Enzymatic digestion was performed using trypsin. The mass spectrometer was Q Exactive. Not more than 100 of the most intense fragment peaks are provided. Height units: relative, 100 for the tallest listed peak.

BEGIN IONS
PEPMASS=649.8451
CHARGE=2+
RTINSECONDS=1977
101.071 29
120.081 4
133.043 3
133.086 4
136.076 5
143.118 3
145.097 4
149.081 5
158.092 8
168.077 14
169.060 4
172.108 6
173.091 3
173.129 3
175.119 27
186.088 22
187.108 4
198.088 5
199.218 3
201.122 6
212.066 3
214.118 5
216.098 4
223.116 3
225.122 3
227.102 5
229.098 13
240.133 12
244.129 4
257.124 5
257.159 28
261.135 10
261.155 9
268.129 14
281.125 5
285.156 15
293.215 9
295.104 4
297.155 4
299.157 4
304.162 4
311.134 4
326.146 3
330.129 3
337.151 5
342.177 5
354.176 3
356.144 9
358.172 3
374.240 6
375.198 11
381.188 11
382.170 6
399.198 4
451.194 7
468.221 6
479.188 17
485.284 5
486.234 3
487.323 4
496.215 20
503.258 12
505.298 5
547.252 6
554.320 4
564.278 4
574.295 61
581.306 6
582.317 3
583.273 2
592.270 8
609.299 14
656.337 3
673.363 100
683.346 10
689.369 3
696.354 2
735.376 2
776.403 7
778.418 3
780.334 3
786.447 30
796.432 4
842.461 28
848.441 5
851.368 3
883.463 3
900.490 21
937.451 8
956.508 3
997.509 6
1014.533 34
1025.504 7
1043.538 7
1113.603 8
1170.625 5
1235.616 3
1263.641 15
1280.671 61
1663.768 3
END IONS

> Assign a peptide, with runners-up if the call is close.
QGVNNIVAQAER (0.99)

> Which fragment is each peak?
| m/z | ion |
|---|---|
| 101.071 | a1 |
| 158.092 | a2 |
| 168.077 | b2-H2O |
| 169.060 | b2-NH3 |
| 175.119 | y1 |
| 186.088 | b2 |
| 214.118 | internal VN |
| 257.159 | a3 |
| 268.129 | b3-NH3 |
| 285.156 | b3 |
| 304.162 | y2 |
| 342.177 | internal NNI |
| 358.172 | y3-NH3 |
| 375.198 | y3 |
| 381.188 | b4-H2O |
| 382.170 | b4-NH3 |
| 399.198 | b4 |
| 486.234 | y4-NH3 |
| 496.215 | b5-NH3 |
| 503.258 | y4 |
| 574.295 | y5 |
| 609.299 | b6-NH3 |
| 656.337 | y6-NH3 |
| 673.363 | y6 |
| 778.418 | b8-H2O |
| 786.447 | y7 |
| 796.432 | b8 |
| 883.463 | y8-NH3 |
| 900.490 | y8 |
| 997.509 | y9-NH3 |
| 1014.533 | y9 |
| 1113.603 | y10 |
| 1170.625 | y11 |
Probable second peptide in the scan: GAQSNPEELLNK [z=2] - b3 257.124, y2 261.155, y3 374.240, y4 487.323, y7 842.461, y8 956.508, y9 1043.538